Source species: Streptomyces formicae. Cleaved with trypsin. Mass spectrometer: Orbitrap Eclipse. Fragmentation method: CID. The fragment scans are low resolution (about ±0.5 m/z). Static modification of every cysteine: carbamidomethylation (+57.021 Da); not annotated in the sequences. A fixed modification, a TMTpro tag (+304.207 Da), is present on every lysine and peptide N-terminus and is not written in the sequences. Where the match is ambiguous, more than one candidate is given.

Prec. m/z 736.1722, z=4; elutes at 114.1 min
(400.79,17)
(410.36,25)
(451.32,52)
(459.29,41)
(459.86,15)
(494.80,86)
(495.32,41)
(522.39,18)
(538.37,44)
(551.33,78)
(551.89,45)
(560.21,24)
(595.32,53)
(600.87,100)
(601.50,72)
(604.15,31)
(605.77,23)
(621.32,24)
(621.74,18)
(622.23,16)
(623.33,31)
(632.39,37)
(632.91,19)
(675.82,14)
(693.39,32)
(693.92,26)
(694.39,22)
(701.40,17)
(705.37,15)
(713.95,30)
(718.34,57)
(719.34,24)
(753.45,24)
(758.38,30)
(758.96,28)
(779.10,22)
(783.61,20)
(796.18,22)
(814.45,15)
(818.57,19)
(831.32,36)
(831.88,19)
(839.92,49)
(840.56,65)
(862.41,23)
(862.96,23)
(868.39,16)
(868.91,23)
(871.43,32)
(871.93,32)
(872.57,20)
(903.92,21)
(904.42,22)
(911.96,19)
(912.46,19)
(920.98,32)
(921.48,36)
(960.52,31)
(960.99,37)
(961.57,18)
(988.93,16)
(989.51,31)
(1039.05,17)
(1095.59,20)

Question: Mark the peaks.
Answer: y1 at 451.32 | y2 at 538.37 | y3 at 595.32 | y5 at 753.45 | y12++ at 713.95 | y14++ at 814.45 | y15++ at 871.93 | y16++ at 921.48 | b5 at 818.57 | b12++ at 758.38 | b13++ at 839.92 | b14++ at 868.39 | b15++ at 903.92 | b16++ at 960.99 | b17++ at 989.51

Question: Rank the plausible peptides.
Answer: IVETAVALVDAEYGALGVIGTGSK
Assignment confidence: very strong, 99%
Other contenders: none found